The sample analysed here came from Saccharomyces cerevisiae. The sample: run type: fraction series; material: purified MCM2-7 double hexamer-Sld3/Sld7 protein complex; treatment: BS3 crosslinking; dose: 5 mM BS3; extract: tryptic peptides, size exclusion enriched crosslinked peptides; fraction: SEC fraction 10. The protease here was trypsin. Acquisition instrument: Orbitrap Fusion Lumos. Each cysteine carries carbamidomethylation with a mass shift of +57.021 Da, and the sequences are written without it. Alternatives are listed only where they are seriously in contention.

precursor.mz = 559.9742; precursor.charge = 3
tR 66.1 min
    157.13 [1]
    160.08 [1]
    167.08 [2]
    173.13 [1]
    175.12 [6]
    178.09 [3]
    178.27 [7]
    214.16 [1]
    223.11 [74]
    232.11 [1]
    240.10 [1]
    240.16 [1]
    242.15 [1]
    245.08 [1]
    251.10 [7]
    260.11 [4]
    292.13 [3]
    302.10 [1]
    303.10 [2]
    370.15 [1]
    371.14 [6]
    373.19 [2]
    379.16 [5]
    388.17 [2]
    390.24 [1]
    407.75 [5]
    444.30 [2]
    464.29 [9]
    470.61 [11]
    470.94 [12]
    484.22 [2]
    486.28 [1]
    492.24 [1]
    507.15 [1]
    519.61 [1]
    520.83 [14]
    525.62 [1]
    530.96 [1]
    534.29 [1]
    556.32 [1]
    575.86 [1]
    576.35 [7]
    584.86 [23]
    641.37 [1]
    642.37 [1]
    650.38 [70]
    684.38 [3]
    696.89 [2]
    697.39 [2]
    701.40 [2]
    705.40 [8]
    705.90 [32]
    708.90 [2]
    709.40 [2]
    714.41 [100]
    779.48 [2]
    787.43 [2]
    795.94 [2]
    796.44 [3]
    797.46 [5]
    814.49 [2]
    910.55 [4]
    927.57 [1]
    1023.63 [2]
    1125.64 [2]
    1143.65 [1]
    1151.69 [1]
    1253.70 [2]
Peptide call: SYQMQIILQELRR
Match confidence: near certain
Calculated monoisotopic mass: 1676.9032 Da
Share of listed intensity explained: 84%
Backbone bonds with an ion: 10 of 12
Protein match: Origin recognition complex subunit 4 (ORC4, P54791)
Neutral mass: 1676.901 Da
Interpreted peaks: 175.12 -> y1, 214.16 -> int(QI-CO), 223.11 -> a2, 232.11 -> int(QM-CO), 242.15 -> int(QI), 251.10 -> b2, 260.11 -> int(QM), 292.13 -> int(YQ), 373.19 -> int(MQI), 379.16 -> b3, 388.17 -> int(QMQ), 407.75 -> y6^2, 444.30 -> y3, 464.29 -> y7^2, 486.28 -> int(MQII), 520.83 -> y8^2, 530.96 -> y12^3, 556.32 -> y4-NH3, 575.86 -> y9-H2O^2, 576.35 -> y9-NH3^2, 584.86 -> y9^2, 641.37 -> y10-H2O^2, 650.38 -> y10^2, 684.38 -> y5-NH3, 701.40 -> y5, 705.40 -> y11-H2O^2, 705.90 -> y11-NH3^2, 714.41 -> y11^2, 787.43 -> y12-NH3^2, 795.94 -> y12^2, 796.44 -> y12^2+i, 797.46 -> y6-NH3, 814.49 -> y6, 910.55 -> y7-NH3, 927.57 -> y7, 1023.63 -> y8-NH3, 1151.69 -> y9-NH3